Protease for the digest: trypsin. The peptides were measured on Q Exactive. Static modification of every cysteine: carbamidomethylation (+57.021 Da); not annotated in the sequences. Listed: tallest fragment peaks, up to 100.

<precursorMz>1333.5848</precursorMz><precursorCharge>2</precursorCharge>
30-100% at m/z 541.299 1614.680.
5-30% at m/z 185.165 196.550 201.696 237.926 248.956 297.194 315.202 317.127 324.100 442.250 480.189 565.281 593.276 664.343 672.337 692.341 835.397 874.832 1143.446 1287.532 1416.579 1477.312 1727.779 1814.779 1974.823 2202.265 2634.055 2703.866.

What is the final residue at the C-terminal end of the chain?
Lysine, symbol K.

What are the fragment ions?
315.202  y3
541.299  y5
672.337  y6
835.397  y7
1287.532  y10
1416.579  y11
1614.680  y13
1727.779  y14
1814.779  y15
1974.823  y16
593.276  b5
692.341  b6
297.194  y3-H2O
185.165  a2
565.281  a5
664.343  a6
317.127  internal CGV
324.100  internal YC
480.189  internal YCGV

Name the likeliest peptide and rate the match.
VLYCGVCSLPTEYCEYMPEPAK 0.99